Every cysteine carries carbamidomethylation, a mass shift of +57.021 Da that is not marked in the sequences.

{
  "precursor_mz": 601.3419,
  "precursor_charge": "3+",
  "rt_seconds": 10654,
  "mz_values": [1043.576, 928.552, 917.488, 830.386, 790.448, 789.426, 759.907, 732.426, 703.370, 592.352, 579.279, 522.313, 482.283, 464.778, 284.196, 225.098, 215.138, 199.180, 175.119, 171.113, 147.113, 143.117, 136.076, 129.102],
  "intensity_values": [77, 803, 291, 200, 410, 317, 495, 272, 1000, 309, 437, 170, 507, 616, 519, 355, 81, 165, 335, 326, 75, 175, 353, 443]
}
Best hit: IGILGGTFDPVHIGHLR [99%]
Formula: C83H132N24O21
Error: +2.2 ppm
Explained intensity: 59%
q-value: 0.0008
Taxon: Pseudomonas putida
Measured neutral mass: 1801.004 Da
Annotated peaks:
703.370 → y13(2+)
928.552 → y8
464.778 → y8(2+)
284.196 → b3
482.283 → y4
759.907 → y14(2+)
175.119 → y1
171.113 → b2
732.426 → y6
143.117 → a2
1043.576 → y9

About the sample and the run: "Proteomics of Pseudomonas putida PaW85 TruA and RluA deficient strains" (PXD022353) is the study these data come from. The sample was taken from Pseudomonas putida KT2440. Cells grown in M9 glucose + casamino acids to mid-log (OD580 ~1.0); whole-cell proteome trypsin digested; label-free LC-MS/MS on Agilent 1200 nanoLC with LTQ Orbitrap XL; MaxQuant/Perseus quantification. Protease: trypsin. The mass spectrometer was LTQ Orbitrap XL.